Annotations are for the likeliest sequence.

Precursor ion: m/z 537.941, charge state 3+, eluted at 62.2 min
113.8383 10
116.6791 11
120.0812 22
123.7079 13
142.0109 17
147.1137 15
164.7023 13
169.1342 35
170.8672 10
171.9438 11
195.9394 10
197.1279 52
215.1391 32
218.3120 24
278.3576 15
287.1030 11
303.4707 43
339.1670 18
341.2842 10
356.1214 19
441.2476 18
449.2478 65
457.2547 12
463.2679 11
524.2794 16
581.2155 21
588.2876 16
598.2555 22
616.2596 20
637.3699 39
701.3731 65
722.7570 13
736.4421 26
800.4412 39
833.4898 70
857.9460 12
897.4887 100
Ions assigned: 147.1137 is y1; 441.2476 is y3; 588.2876 is y4; 701.3731 is y5; 800.4412 is y6; 897.4887 is y7; 449.2478 is y7(2+); 616.2596 is b6; 637.3699 is y5-CH4SO; 736.4421 is y6-CH4SO; 833.4898 is y7-CH4SO; 339.1670 is b3-H2O; 598.2555 is b6-H2O; 215.1391 is a2; 169.1342 is internal-VP-CO; 197.1279 is internal-VP; 120.0812 is immonium F
Proposed sequence: EINGDSVPVLM[Oxidation]FFK, 99%
Molecular formula: C74H114N16O22S
Calculated monoisotopic mass: 1610.8014 Da
Intensity explained: 68%

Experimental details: Species: Drosophila melanogaster. Conditions of this sample: material: cultured cells; medium: Schneider's Drosophila medium; time: 48 h. The enzyme used for digestion was trypsin. Peptides were fragmented with HCD and the spectra were recorded on Q Exactive HF.